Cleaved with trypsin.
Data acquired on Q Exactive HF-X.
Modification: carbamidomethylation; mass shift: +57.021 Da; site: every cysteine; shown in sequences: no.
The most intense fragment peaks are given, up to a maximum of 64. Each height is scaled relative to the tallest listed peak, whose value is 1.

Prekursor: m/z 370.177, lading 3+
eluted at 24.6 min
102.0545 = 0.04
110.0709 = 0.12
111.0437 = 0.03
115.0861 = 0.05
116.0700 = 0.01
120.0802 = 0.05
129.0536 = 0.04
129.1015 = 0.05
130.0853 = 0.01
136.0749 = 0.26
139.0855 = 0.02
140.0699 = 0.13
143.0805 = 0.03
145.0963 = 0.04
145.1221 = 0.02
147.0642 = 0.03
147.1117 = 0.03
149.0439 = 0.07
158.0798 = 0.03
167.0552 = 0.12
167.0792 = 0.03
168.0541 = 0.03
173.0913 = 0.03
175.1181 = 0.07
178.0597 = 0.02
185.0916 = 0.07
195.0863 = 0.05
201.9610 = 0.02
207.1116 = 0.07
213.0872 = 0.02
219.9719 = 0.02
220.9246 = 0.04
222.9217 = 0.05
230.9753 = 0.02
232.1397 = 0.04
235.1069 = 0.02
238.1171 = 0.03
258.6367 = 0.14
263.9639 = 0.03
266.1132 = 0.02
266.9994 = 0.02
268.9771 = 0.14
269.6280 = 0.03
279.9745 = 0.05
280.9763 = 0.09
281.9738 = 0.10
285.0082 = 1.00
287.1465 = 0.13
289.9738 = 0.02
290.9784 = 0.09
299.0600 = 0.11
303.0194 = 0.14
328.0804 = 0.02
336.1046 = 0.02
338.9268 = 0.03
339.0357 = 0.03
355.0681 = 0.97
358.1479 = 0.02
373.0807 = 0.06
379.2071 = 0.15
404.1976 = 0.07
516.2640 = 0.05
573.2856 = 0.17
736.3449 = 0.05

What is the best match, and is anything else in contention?
ETAAYGHFGR - 99%

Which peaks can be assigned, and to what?
175.1181 y(1), 232.1397 y(2), 379.2071 y(3), 516.2640 y(4), 258.6367 y(4)^2, 573.2856 y(5), 287.1465 y(5)^2, 736.3449 y(6), 404.1976 y(7)^2, 213.0872 b(2)-18, 102.0545 a(1), 358.1479 internal YGH, 110.0709 immonium H, 120.0802 immonium F, 136.0749 immonium Y

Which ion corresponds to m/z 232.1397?
Identity of m/z 232.1397: y(2) - the last 2 residues (GR), charge 1+.